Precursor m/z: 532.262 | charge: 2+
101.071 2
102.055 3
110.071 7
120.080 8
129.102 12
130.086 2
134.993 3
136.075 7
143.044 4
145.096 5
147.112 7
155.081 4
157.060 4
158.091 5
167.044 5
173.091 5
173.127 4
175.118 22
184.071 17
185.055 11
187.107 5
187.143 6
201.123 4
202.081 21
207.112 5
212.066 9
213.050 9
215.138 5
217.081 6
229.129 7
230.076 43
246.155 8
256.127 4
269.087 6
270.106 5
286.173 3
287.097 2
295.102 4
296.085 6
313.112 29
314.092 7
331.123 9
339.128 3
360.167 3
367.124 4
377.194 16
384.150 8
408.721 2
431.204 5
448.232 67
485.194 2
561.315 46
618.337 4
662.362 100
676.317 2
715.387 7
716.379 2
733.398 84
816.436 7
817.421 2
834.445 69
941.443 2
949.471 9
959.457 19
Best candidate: NDTATIAMAR
How sure: very strong, 99%
Mods: none | Theoretical neutral mass: 1062.5128 Da | Cleavages seen: 9 of 9 | Taxon: Vibrio cholerae | Order taken from the database: none
Fragment annotation: 145.096 (int TA-CO), 155.081 (int TA-H2O), 158.091 (y(1)-NH3+), 173.091 (int TA), 175.118 (y(1)+), 187.143 (int TI-CO), 202.081 (a(2)+), 212.066 (b(2)-H2O+), 213.050 (b(2)-NH3+), 215.138 (int TI), 217.081 (int DT), 229.129 (y(2)-NH3+), 230.076 (b(2)+), 246.155 (y(2)+), 286.173 (int ATI), 313.112 (b(3)-H2O+), 331.123 (b(3)+), 360.167 (y(3)-NH3+), 377.194 (y(3)+), 384.150 (b(4)-H2O+), 408.721 (y(8)-H2O++), 431.204 (y(4)-NH3+), 448.232 (y(4)+), 485.194 (b(5)-H2O+), 561.315 (y(5)+), 662.362 (y(6)+), 715.387 (y(7)-H2O+), 716.379 (y(7)-NH3+), 733.398 (y(7)+), 816.436 (y(8)-H2O+), 817.421 (y(8)-NH3+), 834.445 (y(8)+), 949.471 (y(9)+)

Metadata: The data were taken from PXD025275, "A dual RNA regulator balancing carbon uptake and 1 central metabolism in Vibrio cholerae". The sample was obtained from Vibrio cholerae O1 biovar El Tor str. N16961. Protein digestion was performed with trypsin. Spectra from Q Exactive Plus, fragmentation method HCD.